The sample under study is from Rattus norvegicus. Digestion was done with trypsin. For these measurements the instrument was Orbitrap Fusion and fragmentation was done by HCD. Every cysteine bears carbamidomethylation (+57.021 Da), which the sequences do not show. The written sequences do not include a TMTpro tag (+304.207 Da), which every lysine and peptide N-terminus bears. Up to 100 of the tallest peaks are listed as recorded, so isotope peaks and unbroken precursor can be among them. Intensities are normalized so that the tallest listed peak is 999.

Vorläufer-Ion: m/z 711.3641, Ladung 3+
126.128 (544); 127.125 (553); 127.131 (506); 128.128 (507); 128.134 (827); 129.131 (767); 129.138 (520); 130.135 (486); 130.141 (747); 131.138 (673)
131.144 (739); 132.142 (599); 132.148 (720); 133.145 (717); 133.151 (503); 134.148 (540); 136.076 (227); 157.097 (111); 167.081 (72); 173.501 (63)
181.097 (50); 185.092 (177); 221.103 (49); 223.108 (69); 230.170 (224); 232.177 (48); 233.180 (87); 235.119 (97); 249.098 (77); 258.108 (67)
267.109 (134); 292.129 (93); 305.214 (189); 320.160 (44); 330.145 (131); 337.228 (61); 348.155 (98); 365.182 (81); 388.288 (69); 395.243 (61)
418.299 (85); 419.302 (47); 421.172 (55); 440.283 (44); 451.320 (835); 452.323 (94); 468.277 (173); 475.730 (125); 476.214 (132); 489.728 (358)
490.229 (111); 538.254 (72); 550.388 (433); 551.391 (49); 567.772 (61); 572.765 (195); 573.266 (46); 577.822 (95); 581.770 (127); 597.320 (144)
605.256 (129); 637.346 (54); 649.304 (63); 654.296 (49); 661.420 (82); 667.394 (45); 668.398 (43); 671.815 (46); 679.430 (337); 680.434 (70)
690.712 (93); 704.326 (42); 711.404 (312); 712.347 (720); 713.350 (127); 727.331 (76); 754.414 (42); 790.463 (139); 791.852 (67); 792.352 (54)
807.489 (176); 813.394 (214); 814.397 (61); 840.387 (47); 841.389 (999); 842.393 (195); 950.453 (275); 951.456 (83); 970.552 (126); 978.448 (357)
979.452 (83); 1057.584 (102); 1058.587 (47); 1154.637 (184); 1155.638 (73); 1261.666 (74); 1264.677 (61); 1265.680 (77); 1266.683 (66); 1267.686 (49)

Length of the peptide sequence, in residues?
Residues: 12.

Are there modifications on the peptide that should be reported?
No modifications to list.

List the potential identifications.
YEDEHPSYQEVK, secure, 99%

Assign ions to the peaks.
841.389 (b_4); 451.320 (y_1); 128.134 (reporter ion); 129.131 (reporter ion); 130.141 (reporter ion); 131.144 (reporter ion); 132.148 (reporter ion); 133.145 (reporter ion); 131.138 (reporter ion); 132.142 (reporter ion); 127.125 (reporter ion); 126.128 (reporter ion); 134.148 (reporter ion); 129.138 (reporter ion); 128.128 (reporter ion); 127.131 (reporter ion); 133.151 (reporter ion); 130.135 (reporter ion); 550.388 (y_2); 489.728 (b_5^2+); 978.448 (b_5); 679.430 (y_3); 950.453 (a_5); 136.076 (immonium Y); 813.394 (a_4); 842.393 (b_4 M+1); 572.765 (b_7-H2O^2+); 305.214 (whole tag); 1154.637 (y_7); 185.092 (internal PS); 807.489 (y_4); 468.277 (b_1); 597.320 (b_2); 790.463 (y_4-NH3); 267.109 (internal EH); 476.214 (internal PSYQ); 330.145 (internal PSY-H2O); 605.256 (internal PSYQE); 581.770 (b_7^2+); 970.552 (y_5); 490.229 (b_5^2+ M+1); 157.097 (internal PS-CO); 1057.584 (y_6); 348.155 (internal PSY); 235.119 (internal HP); 577.822 (y_7^2+); 452.323 (y_1 M+1); 292.129 (internal YQ); 979.452 (b_5 M+1); 951.456 (a_5 M+1); 661.420 (y_3-H2O); 249.098 (internal EH-H2O); 727.331 (b_9^2+); 1155.638 (y_7 M+1); 167.081 (internal PS-H2O); 538.254 (b_6^2+); 680.434 (y_3 M+1); 791.852 (b_10^2+); 258.108 (internal QE); 814.397 (a_4 M+1); 395.243 (y_4-H2O^2+); 421.172 (internal YQE); 637.346 (y_8-H2O^2+); 792.352 (b_10^2+ M+1); 654.296 (b_8-H2O^2+); 551.391 (y_2 M+1); 1058.587 (y_6 M+1); 573.266 (b_7-H2O^2+ M+1); 440.283 (a_1); 704.326 (internal PSYQEV)

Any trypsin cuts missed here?
No, none.

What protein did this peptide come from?
Leucine-rich repeat-containing protein 7 (Lrrc7, P70587), residues 1172 to 1183; it is shared, with other genes numbering 4.